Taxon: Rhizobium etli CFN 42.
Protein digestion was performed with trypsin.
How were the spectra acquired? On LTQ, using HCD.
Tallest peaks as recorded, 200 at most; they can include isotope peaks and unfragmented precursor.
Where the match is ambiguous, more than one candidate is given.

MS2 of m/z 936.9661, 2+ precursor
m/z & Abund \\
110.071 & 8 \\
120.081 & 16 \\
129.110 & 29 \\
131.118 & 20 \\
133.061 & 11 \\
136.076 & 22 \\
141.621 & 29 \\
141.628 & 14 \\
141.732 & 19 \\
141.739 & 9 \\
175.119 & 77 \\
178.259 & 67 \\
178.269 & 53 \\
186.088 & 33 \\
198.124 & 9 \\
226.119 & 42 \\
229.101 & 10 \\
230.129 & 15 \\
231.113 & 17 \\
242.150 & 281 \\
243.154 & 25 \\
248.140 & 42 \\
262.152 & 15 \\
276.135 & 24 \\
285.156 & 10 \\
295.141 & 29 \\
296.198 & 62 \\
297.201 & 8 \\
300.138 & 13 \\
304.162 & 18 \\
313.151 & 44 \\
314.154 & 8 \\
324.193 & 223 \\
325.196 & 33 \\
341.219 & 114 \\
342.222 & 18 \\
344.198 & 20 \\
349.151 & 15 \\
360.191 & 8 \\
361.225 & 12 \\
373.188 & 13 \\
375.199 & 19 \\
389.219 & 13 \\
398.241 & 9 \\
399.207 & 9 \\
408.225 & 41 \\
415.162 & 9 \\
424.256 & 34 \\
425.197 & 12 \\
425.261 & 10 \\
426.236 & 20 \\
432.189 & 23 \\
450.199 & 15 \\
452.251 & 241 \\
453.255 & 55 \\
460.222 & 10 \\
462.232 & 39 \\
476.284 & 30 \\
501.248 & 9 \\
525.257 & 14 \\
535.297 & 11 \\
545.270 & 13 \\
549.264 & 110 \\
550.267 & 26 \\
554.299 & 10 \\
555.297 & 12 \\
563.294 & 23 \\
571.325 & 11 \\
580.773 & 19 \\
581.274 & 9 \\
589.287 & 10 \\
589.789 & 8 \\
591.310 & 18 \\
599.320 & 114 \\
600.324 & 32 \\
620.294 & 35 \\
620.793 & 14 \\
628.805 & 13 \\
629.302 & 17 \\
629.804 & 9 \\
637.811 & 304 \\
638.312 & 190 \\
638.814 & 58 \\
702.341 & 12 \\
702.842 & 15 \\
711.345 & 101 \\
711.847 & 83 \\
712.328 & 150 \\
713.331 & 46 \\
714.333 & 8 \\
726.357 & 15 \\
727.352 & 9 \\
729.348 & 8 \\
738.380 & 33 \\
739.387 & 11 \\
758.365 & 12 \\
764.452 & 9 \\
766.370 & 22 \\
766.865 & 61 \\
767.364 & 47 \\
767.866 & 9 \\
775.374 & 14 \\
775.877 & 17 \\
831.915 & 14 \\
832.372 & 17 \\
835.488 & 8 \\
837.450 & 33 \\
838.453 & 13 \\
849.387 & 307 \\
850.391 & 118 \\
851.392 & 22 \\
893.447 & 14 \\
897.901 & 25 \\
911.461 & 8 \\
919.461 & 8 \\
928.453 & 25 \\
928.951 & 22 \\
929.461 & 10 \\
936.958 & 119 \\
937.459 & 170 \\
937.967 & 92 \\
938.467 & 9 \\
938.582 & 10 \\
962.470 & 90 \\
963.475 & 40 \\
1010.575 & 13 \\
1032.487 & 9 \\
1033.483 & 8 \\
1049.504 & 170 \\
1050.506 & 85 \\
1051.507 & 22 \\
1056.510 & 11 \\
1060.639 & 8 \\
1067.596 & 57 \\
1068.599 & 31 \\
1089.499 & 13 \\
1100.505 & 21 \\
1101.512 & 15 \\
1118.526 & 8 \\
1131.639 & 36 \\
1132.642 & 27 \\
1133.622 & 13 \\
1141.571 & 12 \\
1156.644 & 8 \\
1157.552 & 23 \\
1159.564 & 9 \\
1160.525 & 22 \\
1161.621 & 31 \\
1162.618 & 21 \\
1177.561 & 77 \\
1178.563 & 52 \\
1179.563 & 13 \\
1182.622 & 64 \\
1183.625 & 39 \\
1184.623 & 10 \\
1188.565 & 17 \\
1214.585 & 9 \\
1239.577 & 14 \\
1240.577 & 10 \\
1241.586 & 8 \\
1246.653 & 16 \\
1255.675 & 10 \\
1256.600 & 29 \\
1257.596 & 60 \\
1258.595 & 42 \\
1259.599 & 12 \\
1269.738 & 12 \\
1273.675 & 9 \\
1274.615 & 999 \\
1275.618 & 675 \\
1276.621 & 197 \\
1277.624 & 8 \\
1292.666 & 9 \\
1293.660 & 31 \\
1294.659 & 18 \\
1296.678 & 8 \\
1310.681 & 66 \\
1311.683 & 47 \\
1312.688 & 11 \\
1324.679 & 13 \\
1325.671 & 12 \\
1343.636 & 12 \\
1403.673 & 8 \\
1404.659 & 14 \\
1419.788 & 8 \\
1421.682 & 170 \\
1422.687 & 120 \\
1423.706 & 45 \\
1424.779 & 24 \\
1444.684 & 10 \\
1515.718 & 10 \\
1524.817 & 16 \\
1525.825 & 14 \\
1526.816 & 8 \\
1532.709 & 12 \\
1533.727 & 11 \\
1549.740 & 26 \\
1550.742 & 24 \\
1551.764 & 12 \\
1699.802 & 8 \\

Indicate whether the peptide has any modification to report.
Yes, list cyclisation to pyroglutamate on the N-terminus.

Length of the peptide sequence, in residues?
It contains 16 residues.

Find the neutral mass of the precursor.
The expression (m/z − 1.00728) × 2 evaluates to 1871.918 Da.

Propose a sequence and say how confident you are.
#1 [Gln->pyro-Glu]-QVIQFPQSIHYSSAER | 0.99

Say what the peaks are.
y1 = 175.119 | y2 = 304.162 | y3 = 375.199 | y4 = 462.232 | y5 = 549.264 | y6 = 712.328 | y7 = 849.387 | y8 = 962.470 | y9 = 1049.504 | y9^2+ = 525.257 | y10 = 1177.561 | y10^2+ = 589.287 | y11 = 1274.615 | y11^2+ = 637.811 | y12 = 1421.682 | y12^2+ = 711.345 | y13 = 1549.740 | y13^2+ = 775.374 | y14^2+ = 831.915 | b3 = 324.193 | b4 = 452.251 | b5 = 599.320 | b8 = 911.461 | b11 = 1324.679 | y10-NH3 = 1160.525 | y10-NH3^2+ = 580.773 | y11-H2O = 1256.600 | y11-NH3 = 1257.596 | y11-H2O^2+ = 628.805 | y11-NH3^2+ = 629.302 | y12-H2O = 1403.673 | y12-NH3 = 1404.659 | y12-H2O^2+ = 702.341 | y13-NH3 = 1532.709 | y13-H2O^2+ = 766.370 | y13-NH3^2+ = 766.865 | b8-H2O = 893.447 | a3 = 296.198 | a4 = 424.256 | a5 = 571.325 | a11 = 1296.678 | parent-NH3^2+ = 928.453 | internal-PQ-CO = 198.124 | internal-PQ = 226.119 | internal-IQ = 242.150 | internal-QF-CO = 248.140 | internal-QF = 276.135 | internal-PQS-H2O = 295.141 | internal-PQS = 313.151 | internal-VIQ = 341.219 | internal-QFP = 373.188 | internal-IQF = 389.219 | internal-PQSI = 426.236 | internal-FPQS = 460.222 | internal-QFPQ = 501.248 | internal-PQSIH = 563.294 | internal-PQSIHY = 726.357 | imm. H = 110.071 | imm. F = 120.081 | imm. Y = 136.076 | internal-IQ 13C = 243.154 | a3 13C = 297.201 | internal-PQS 13C = 314.154 | b3 13C = 325.196 | internal-VIQ 13C = 342.222 | a4 13C = 425.261 | b4 13C = 453.255 | y5 13C = 550.267 | y10-NH3^2+ 13C = 581.274 | y10^2+ 13C = 589.789 | b5 13C = 600.324 | y11-NH3^2+ 13C = 629.804 | y11^2+ 13C = 638.312 | y11^2+ 13C2 = 638.814 | y12-H2O^2+ 13C = 702.842 | y12^2+ 13C = 711.847 | y6 13C = 713.331 | y6 13C2 = 714.333 | y13-NH3^2+ 13C = 767.364 | y13-NH3^2+ 13C2 = 767.866 | y13^2+ 13C = 775.877 | y7 13C = 850.391 | y7 13C2 = 851.392 | parent-NH3^2+ 13C = 928.951 | y8 13C = 963.475 | y9 13C = 1050.506 | y9 13C2 = 1051.507 | y10 13C = 1178.563 | y10 13C2 = 1179.563 | y11-NH3 13C = 1258.595 | y11-NH3 13C2 = 1259.599 | y11 13C = 1275.618 | y11 13C2 = 1276.621 | y11 13C3 = 1277.624 | y12 13C = 1422.687 | y13 13C = 1550.742

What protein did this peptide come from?
Exopolysaccharide polymerization protein (pssK, Q2K5A5), residues 116 to 131.

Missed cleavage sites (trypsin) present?
Missed cleavages: none.

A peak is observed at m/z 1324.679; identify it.
The ion observed at m/z 1324.679 is b11. It represents the first 11 residues (QVIQFPQSIHY), charge 1+.

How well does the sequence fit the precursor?
The error is +0.6 ppm relative to the theoretical m/z of 936.9656.